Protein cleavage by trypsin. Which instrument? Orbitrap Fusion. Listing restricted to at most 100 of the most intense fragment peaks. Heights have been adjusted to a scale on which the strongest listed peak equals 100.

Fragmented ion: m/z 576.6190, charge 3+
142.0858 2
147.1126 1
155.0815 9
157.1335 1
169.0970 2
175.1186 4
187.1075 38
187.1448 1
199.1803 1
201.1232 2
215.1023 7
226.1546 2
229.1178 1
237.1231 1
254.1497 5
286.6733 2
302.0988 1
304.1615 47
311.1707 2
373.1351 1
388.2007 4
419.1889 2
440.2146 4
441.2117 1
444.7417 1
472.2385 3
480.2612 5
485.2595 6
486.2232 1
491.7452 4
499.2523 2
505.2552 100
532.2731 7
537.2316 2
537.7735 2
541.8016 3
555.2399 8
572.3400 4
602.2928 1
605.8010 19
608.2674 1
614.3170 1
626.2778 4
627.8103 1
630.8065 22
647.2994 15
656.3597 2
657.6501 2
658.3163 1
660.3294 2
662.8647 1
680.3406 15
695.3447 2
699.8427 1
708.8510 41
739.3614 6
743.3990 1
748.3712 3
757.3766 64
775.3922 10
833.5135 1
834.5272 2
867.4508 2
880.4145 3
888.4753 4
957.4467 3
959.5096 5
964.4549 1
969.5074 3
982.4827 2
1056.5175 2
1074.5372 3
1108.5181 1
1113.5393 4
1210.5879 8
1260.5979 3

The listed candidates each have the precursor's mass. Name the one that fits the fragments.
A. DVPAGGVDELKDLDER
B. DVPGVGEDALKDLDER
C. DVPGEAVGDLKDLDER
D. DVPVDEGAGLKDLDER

DVPGVGEDALKDLDER, candidate B. Count of matched b and y ions: 13 for A, 20 for B, 13 for C and 12 for D.

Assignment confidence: high
Fragment annotation:
  175.1186 y1
  304.1615 y2
  419.1889 y3
  532.2731 y4
  647.2994 y5
  775.3922 y6
  388.2007 y6 2+
  888.4753 y7
  444.7417 y7 2+
  959.5096 y8
  480.2612 y8 2+
  1074.5372 y9
  537.7735 y9 2+
  602.2928 y10 2+
  1260.5979 y11
  630.8065 y11 2+
  680.3406 y12 2+
  708.8510 y13 2+
  757.3766 y14 2+
  505.2552 y14 3+
  215.1023 b2
  699.8427 y13-H2O 2+
  748.3712 y14-H2O 2+
  187.1075 a2
  155.0815 PG internal
  201.1232 DL-CO internal
  229.1178 DL internal
  254.1497 VPG internal
  302.0988 GED internal
  311.1707 PGVG internal
  373.1351 GEDA internal
  440.2146 PGVGE internal
  472.2385 KDLD internal
  555.2399 PGVGED internal